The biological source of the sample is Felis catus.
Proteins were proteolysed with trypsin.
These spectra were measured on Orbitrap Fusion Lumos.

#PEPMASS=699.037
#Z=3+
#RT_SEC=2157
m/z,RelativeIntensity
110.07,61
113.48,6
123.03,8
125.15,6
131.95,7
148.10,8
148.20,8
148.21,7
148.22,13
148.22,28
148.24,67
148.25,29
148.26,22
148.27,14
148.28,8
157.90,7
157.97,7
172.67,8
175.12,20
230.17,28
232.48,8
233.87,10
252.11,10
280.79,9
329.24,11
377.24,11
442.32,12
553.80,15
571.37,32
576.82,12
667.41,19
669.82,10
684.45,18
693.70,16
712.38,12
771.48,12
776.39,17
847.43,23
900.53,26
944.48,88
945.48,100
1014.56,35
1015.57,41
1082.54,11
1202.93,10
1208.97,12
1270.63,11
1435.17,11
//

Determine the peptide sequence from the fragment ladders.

In neutral form, the 3+ precursor at m/z 699.037 has a mass of 2094.089 Da.

y ladder, read from the C-terminal end, beginning with water plus a proton (19.018):
y1 175.12: +156.10 = R
y ion 776.39: +601.27 = a gap (residues unknown)
y ion 847.43: +71.04 = A
y ion 944.48: +97.05 = P
From the end of the y ladder to the whole peptide (MH+): 1150.62 = a gap (residues unknown)

The b ions, taken from the N-terminus, build up from a proton (1.007):
b1 329.24: +328.23 = V with the terminal +229.16
b2 442.32: +113.08 = L/I
b3 571.37: +129.05 = E
b4 684.45: +113.08 = L/I
b5 771.48: +87.03 = S
b6 900.53: +129.05 = E
b7 1014.56: +114.03 = N

From b 1014.56, y 944.48 and the neutral mass: 137.06 = H

Combined: (+229.16)-VLELSENHPA[gap 601.27]R. These steps give only the mass of each gap. Any L could be I.

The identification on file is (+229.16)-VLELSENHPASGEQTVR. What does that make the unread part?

601.27 = SGEQTV (calculated 601.271)
Whole peptide: calculated 2094.091 Da, measured 2094.089.

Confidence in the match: 99%
Assignments: [(175.12, "y1"), (776.39, "y7"), (847.43, "y8"), (944.48, "y9"), (329.24, "b1"), (442.32, "b2"), (571.37, "b3"), (684.45, "b4"), (771.48, "b5"), (900.53, "b6"), (1014.56, "b7"), (110.07, "Imm-H"), (230.17, "cleaved tag"), (945.48, "y9 13C"), (1015.57, "b7 13C")]